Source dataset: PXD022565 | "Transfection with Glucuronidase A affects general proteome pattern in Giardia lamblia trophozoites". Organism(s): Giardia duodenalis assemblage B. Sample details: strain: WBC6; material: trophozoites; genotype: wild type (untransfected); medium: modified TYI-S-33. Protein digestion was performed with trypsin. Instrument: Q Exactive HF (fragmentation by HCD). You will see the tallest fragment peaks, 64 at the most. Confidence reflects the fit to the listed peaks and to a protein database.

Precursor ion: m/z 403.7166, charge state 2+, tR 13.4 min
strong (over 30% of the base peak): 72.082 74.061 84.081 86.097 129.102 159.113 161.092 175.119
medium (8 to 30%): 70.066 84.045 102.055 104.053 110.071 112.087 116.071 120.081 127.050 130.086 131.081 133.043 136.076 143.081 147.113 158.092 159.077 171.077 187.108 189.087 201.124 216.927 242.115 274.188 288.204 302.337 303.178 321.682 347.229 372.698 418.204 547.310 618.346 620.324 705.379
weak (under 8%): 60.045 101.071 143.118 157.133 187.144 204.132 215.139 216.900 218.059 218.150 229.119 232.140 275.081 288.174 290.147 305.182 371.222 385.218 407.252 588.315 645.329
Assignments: y1 +K 147.113; y3 +SL 347.229; y5 +AE 547.310; y6 +A 618.346; y7 +S 705.379; b2 +TS 189.087; y1-H2O 129.102; y1-NH3 130.086; b2-H2O 171.077; b3-H2O 242.115; a1 74.061; a2 161.092; Imm-S 60.045; Imm-E-H2O 84.045; Imm-K-NH3 84.081; Imm-L/I 86.097; Imm-E 102.055
Likeliest peptide: TSAAESLK - near certain, 99%
Precursor error: +0.6 ppm
Neutral mass: 805.419 Da
Order taken from the database: A4-E5, S6-L7